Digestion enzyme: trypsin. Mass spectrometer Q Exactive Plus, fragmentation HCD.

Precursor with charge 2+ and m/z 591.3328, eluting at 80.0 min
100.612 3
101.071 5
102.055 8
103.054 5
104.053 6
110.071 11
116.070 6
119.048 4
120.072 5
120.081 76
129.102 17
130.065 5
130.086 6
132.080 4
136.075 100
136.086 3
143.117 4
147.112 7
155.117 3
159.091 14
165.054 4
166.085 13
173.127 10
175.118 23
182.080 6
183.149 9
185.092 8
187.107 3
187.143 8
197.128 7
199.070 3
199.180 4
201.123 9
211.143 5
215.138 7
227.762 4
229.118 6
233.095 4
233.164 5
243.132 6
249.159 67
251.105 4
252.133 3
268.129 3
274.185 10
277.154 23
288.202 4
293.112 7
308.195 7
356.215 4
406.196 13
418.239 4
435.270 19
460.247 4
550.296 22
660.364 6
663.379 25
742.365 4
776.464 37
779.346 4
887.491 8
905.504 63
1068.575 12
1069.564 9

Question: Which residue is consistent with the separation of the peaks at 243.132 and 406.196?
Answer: Spacing 163.064 -> tyrosine (Y), residue mass 163.063.

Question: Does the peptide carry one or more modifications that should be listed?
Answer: None to report.

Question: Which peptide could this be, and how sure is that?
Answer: IEYLLDFLR
Probability correct: 99%

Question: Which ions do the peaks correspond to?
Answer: {"y_1 +R": 175.118, "y_2 +L": 288.202, "y_3 +F": 435.270, "y_4 +D": 550.296, "y_5 +L": 663.379, "y_6 +L": 776.464, "y_8 +EY": 1068.575, "b_2 +IE": 243.132, "b_3 +Y": 406.196, "y_3-17": 418.239, "a_2": 215.138, "internal LD-28": 201.123, "internal LD": 229.118, "internal YL-28": 249.159, "internal YL": 277.154, "internal EY": 293.112, "E immonium": 102.055, "F immonium": 120.081, "Y immonium": 136.075}

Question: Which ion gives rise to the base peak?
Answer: The ion observed at m/z 136.075 is Y immonium. It represents the immonium ion of tyrosine.

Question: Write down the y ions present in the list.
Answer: y1, y2, y3, y4, y5, y6 and y8.

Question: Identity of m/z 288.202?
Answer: The peak at m/z 288.202 is the ion y_2, which here means the last 2 residues (LR), charge 1+.